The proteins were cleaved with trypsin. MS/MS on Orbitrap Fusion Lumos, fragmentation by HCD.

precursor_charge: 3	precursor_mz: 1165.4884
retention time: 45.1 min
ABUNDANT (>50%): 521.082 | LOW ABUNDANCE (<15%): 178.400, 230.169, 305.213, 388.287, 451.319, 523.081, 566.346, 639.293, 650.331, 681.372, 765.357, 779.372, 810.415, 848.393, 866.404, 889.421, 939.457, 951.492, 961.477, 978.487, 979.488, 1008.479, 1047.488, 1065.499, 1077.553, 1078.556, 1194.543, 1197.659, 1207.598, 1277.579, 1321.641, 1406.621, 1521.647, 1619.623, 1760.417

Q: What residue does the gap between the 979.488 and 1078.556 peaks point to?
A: The observed gap, 99.068, agrees with the residue mass of valine (V), 99.068.

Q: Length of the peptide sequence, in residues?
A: The peptide is 24 residues long.

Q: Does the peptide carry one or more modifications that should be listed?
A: Yes, it carries a TMTpro tag on the N-terminus, phosphorylation on T16, phosphorylation on S19 and a TMTpro tag on K24.

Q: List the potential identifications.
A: (tmtpro)-TEDESLVENNDNIDET(ph)EGS(ph)EEDDK(tmtpro), probability 99%

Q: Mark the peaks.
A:
  451.319 y1
  566.346 y2
  681.372 y3
  810.415 y4
  939.457 y5
  650.331 b3
  779.372 b4
  866.404 b5
  979.488 b6
  1078.556 b7
  1207.598 b8
  1321.641 b9
  1008.479 y6-H3PO4
  1065.499 y7-H3PO4
  1194.543 y8-H3PO4
  1619.623 y11-H3PO4
  848.393 b5-H2O
  961.477 b6-H2O
  951.492 a6
  305.213 tag ion

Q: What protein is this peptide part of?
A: Isoform 2 of Nuclear autoantigenic sperm protein (NASP, P49321-2), residues 123 to 146.

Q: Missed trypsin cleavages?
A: Zero.

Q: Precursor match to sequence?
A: Computed m/z 1165.4845, giving +3.4 ppm error.